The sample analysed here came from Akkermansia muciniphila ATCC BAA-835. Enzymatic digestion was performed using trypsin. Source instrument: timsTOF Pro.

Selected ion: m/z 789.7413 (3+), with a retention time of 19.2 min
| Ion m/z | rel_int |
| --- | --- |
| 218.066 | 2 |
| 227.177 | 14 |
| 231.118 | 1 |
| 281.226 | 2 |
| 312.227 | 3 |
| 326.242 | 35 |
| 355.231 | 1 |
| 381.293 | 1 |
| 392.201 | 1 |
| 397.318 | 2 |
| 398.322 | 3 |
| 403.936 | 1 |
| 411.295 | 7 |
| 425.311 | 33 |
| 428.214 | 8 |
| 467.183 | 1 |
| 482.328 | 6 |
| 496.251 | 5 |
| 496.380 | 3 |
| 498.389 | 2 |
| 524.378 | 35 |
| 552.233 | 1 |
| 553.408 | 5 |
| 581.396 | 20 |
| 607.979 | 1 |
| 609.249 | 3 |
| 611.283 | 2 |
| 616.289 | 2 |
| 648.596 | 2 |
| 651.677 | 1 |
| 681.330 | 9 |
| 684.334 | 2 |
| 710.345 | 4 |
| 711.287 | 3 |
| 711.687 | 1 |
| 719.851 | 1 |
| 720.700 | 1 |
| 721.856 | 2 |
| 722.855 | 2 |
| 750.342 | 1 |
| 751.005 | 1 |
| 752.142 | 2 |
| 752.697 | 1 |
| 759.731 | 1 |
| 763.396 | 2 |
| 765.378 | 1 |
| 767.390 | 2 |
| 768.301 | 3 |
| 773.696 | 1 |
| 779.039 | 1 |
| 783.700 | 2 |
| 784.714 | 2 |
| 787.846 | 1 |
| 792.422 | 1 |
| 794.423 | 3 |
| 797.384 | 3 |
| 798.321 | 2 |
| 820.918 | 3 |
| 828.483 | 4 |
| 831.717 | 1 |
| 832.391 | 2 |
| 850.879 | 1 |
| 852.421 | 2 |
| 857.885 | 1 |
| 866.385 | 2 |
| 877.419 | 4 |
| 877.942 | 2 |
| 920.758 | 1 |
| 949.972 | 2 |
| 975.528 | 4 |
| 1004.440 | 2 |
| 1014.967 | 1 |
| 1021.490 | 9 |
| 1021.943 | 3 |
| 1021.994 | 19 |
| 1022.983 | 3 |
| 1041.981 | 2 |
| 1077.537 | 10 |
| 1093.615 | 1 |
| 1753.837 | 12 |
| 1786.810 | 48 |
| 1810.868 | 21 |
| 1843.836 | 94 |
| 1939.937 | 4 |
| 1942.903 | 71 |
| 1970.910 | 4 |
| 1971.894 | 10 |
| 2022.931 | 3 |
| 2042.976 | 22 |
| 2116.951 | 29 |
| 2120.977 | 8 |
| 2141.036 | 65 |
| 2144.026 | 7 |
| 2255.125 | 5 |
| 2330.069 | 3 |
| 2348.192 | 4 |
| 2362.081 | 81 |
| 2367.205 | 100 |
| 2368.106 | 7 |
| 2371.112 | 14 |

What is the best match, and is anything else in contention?
LLVVVGPC[Carbamidomethyl]SIHDPQAAVDYASR (prob. 99%)

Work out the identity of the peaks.
- b2, 227.177
- int(LVV), 312.227
- b3, 326.242
- int(VVVG), 355.231
- a4, 397.318
- int(LVVV), 411.295
- b4, 425.311
- y4, 496.251
- b5, 524.378
- a6, 553.408
- b6, 581.396
- y5, 611.283
- y19³⁺, 681.330
- y6, 710.345
- y13²⁺, 721.856
- y14²⁺, 765.378
- b16-NH3²⁺, 820.918
- y8, 852.421
- y19²⁺, 1021.490
- y19²⁺+i, 1021.994
- y10, 1077.537
- y16, 1786.810
- y17, 1843.836
- y18, 1942.903
- y20, 2141.036
- p, 2367.205